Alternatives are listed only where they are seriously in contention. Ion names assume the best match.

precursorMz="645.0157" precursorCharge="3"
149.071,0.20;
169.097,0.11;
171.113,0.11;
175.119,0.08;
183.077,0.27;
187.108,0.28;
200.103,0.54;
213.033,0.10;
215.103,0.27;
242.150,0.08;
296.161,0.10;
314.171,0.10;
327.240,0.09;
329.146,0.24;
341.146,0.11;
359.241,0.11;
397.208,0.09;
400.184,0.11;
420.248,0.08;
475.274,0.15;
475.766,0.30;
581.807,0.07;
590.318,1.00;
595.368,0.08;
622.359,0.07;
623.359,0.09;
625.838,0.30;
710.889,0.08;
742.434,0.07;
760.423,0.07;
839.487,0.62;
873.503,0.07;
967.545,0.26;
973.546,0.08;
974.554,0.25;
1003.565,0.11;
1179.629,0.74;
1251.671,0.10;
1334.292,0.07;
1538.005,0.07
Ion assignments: 175.12 y1; 359.24 y3; 595.37 y5; 742.43 y6; 839.49 y7; 420.25 y7++; 967.55 y8; 1179.63 y10; 590.32 y10++; 625.84 y11++; 710.89 y13++; 200.10 b2; 329.15 b3; 400.18 b4; 475.77 y8-NH3++; 581.81 y10-NH3++; 183.08 b2-NH3; 169.10 int(AP); 171.11 int(LG); 242.15 int(ALG); 296.16 int(EAL-H2O); 314.17 int(EAL); 341.15 int(PDQ); 397.21 int(LAPD)
Plausible peptides:
#1 AQEALGLAPDQPFHVIAR: very high, 99%
Modified residues: none
Elemental formula: C87H137N25O25
Precursor error: +1.8 ppm
Matched intensity: 73%
Cleavages seen: 12 of 17
From protein: UbiC transcription regulator-associated domain-containing protein (THSYN_06705, A0A2K8U503)
Protein positions: 118-135
Protein's organism: Candidatus Thiodictyon
Precursor neutral mass: 1932.025 Da

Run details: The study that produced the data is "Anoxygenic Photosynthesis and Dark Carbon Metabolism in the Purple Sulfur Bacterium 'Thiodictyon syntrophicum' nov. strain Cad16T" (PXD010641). Source organism: Candidatus Thiodictyon syntrophicum str. Cad16. Conditions of this sample: strain: Cad16T; genome: GCA_002813775.1; material: cells from in situ dialysis bag culture; medium: autotrophic Pfennig's medium II; setting: Lake Cadagno chemocline, in situ. Protein digestion was performed with trypsin. The fragmentation method was HCD, and the measurements were made on Q Exactive.